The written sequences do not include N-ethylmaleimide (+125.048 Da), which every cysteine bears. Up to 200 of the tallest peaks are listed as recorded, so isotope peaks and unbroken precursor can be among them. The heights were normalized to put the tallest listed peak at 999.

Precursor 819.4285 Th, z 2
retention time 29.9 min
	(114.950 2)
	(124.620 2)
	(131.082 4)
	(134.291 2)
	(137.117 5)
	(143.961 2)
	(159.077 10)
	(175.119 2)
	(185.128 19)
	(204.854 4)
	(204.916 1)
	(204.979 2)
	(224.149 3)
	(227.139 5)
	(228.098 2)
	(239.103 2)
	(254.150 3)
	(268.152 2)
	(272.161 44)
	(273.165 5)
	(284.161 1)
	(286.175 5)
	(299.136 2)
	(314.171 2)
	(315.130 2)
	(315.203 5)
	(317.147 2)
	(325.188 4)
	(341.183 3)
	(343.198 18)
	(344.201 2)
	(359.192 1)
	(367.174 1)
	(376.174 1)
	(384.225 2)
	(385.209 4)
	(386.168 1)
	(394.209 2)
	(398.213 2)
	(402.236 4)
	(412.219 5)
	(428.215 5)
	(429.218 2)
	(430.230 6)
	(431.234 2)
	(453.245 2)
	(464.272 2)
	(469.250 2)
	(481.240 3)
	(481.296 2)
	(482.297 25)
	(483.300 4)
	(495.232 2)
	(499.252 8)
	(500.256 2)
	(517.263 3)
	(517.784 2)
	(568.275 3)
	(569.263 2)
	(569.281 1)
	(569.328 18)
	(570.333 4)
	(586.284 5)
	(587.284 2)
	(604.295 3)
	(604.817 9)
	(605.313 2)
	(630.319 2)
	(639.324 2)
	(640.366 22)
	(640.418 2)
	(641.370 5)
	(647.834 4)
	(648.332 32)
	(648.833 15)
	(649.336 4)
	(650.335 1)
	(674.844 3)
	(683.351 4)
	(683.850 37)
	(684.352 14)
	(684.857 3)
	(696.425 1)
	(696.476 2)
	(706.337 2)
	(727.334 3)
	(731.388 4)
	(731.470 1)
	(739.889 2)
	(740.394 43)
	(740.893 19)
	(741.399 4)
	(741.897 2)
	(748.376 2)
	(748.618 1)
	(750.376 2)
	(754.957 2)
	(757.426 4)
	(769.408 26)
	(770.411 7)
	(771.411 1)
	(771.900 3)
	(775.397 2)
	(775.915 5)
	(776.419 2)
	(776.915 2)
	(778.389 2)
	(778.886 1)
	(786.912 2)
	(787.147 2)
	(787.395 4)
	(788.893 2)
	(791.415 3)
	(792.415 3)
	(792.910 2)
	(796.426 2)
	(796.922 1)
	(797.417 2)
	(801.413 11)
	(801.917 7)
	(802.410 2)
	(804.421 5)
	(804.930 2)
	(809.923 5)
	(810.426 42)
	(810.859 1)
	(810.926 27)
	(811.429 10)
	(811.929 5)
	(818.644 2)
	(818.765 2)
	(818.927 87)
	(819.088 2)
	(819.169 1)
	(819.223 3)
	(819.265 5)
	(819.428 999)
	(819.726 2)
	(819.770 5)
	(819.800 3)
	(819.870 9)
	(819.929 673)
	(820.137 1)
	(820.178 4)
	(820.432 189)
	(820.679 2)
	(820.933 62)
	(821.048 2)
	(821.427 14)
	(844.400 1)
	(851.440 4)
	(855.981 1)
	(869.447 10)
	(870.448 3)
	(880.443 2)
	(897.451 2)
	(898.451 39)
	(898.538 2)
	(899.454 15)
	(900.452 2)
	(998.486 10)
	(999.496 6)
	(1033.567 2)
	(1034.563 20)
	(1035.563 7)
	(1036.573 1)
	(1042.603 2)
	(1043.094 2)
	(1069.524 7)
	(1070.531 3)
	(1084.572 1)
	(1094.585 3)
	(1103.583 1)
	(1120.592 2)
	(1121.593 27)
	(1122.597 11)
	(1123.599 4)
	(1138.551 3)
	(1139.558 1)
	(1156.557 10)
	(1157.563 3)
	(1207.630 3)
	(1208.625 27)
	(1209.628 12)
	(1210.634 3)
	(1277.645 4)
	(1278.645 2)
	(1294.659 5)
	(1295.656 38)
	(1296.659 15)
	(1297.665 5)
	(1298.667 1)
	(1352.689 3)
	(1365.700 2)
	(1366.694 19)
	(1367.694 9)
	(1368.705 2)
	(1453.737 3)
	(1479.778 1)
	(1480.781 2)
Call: SALASSSK[Label:13C(6)15N(2)]EEASPVTR[Label:13C(6)15N(4)] (prob. 0.99)
Elemental formula: C54[13C]12H114N14[15N]6O27; Calculated monoisotopic mass: 1636.8387 Da; Share of listed intensity explained: 58%; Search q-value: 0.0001; Protein match: Nucleosomal histone kinase 1 (ball, Q7KRY6); Protein positions: 553-568; Neutral mass: 1636.842 Da
Explained peaks: a2 = 131.08 | b2 = 159.08 | y1 = 185.13 | internal SK[Label:13C(6)15N(2)] = 224.15 | b3-H2O = 254.15 | b3 = 272.16 | b3 M+1 = 273.17 | internal SPV = 284.16 | y2 = 286.18 | a4 = 315.20 | b4-H2O = 325.19 | b4 = 343.20 | b4 M+1 = 344.20 | internal LASS = 359.19 | internal SPVT = 385.21 | internal SSSK[Label:13C(6)15N(2)] = 398.21 | a5 = 402.24 | b5-H2O = 412.22 | b5 = 430.23 | b5 M+1 = 431.23 | y4 = 482.30 | y4 M+1 = 483.30 | b6-H2O = 499.25 | b6-H2O M+1 = 500.26 | b6 = 517.26 | y9++ = 517.78 | y5 = 569.33 | y5 M+1 = 570.33 | b7-H2O = 586.28 | b7-H2O M+1 = 587.28 | b7 = 604.30 | y11++ = 604.82 | y12-H2O++ = 639.32 | y6 = 640.37 | y6 M+1 = 641.37 | y12++ = 648.33 | y12++ M+1 = 648.83 | y12++ M+2 = 649.34 | y13-H2O++ = 674.84 | y13++ = 683.85 | y13++ M+1 = 684.35 | y13++ M+2 = 684.86 | y14-H2O++ = 731.39 | y7 = 769.41 | y7 M+1 = 770.41 | y7 M+2 = 771.41 | y15++ = 775.92 | y15++ M+1 = 776.42 | y15++ M+2 = 776.92 | parent-H2O++ = 810.43 | parent-H2O++ M+1 = 810.93 | parent-H2O++ M+2 = 811.43 | parent-H2O++ M+3 = 811.93 | parent++ = 819.43 | b9-H2O = 851.44 | b9 = 869.45 | b9 M+1 = 870.45 | y8-H2O = 880.44 | y8 = 898.45 | y8 M+1 = 899.45 | y8 M+2 = 900.45 | b10 = 998.49 | b10 M+1 = 999.50 | y9 = 1034.56 | y9 M+1 = 1035.56 | y9 M+2 = 1036.57 | b11 = 1069.52 | b11 M+1 = 1070.53 | y10-H2O = 1103.58 | y10 = 1121.59 | y10 M+1 = 1122.60 | y10 M+2 = 1123.60 | b12-H2O = 1138.55 | b12-H2O M+1 = 1139.56 | b12 = 1156.56 | b12 M+1 = 1157.56 | y11 = 1208.63 | y11 M+1 = 1209.63 | y11 M+2 = 1210.63 | y12-H2O = 1277.65 | y12-H2O M+1 = 1278.65 | y12 = 1295.66 | y12 M+1 = 1296.66 | y12 M+2 = 1297.67 | y12 M+3 = 1298.67 | b14 = 1352.69 | y13 = 1366.69 | y13 M+1 = 1367.69 | y13 M+2 = 1368.71 | b15 = 1453.74 | y14 = 1479.78 | y14 M+1 = 1480.78

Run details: The sample was taken from Drosophila melanogaster. The sample: strain: S2R+; material: cells; silac mix: Hakai knockdown (heavy) vs lacZ control knockdown (light), forward. Proteins were cut into peptides with trypsin. The instrument in this experiment was Q Exactive Plus; ions were fragmented by HCD.